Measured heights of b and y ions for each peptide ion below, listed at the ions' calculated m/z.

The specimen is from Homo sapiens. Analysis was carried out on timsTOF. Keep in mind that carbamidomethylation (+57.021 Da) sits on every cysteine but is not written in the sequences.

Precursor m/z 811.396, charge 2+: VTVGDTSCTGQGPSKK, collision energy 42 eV
459.293 31 y4
472.240 99 b5
516.314 80 y5
660.320 57 b7
701.394 60 y7
802.442 57 y8
1150.552 100 y11
1322.600 49 y13

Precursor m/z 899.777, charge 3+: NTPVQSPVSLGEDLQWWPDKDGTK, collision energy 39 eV
305.182 56 y3
313.151 14 b3
412.219 43 b4
540.278 30 b5
566.775 51 y9^2
627.310 75 b6
630.804 81 y10^2
687.346 19 y11^2
760.384 5 y7
823.431 23 b8
894.434 100 y15^2
937.950 64 y16^2
946.463 39 y8
987.484 30 y17^2
1036.010 83 y18^2
1079.526 61 y19^2
1139.561 40 b20^2
1143.556 35 y20^2
1193.090 21 y21^2
1241.616 32 y22^2

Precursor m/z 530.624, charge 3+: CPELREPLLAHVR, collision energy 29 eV
258.091 13 b2
387.133 36 b3
393.184 73 b6^2
411.246 53 y3
482.283 13 y4
498.253 61 b8^2
500.217 42 b4
545.828 31 y9^2
590.313 25 b10^2
595.367 72 y5
602.370 96 y10^2
666.891 53 y11^2
708.452 34 y6
715.417 57 y12^2
805.504 100 y7
882.414 5 b7
995.498 34 b8

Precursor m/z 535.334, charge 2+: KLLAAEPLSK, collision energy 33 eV
234.145 91 y2
355.270 63 b3
426.307 86 b4
444.282 100 y4
497.345 60 b5
573.324 52 y5
626.387 17 b6
644.361 73 y6
715.398 95 y7
723.440 34 b7
828.483 42 y8
836.524 76 b8
923.556 93 b9
941.567 63 y9

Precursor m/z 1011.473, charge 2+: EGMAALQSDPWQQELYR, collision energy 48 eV
338.182 100 y2
389.149 62 b4
451.266 36 y3
460.186 42 b5
573.270 61 b6
580.309 84 y4
701.329 63 b7
708.367 36 y5
788.361 52 b8
836.426 38 y6
903.388 44 b9
1022.505 27 y7
1119.558 44 y8
1234.585 24 y9
1321.617 19 y10
1449.676 44 y11

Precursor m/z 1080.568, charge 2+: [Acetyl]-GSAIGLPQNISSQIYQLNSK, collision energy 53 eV
752.394 59 y6
880.452 49 b9
993.536 100 y8
1080.568 62 y9
1295.659 30 b13

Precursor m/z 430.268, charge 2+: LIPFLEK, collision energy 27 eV
276.155 51 y2
389.239 86 y3
536.308 85 y4
633.361 100 y5
713.423 40 b6
746.445 37 y6

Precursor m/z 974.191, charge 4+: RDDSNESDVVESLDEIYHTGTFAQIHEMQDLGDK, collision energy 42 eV
432.245 100 y4
509.707 97 b9^2
536.740 80 y9^2
667.279 39 b12^2
717.280 53 b6
845.399 83 y15^2
919.339 78 b8
1072.473 50 y9
1131.493 39 b20^2
1224.560 55 y21^2
1291.070 34 b23^2
1333.550 14 b12

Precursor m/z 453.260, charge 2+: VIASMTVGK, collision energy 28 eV
303.203 32 y3
404.250 24 y4
535.291 36 y5
622.323 14 y6
693.360 100 y7
806.444 48 y8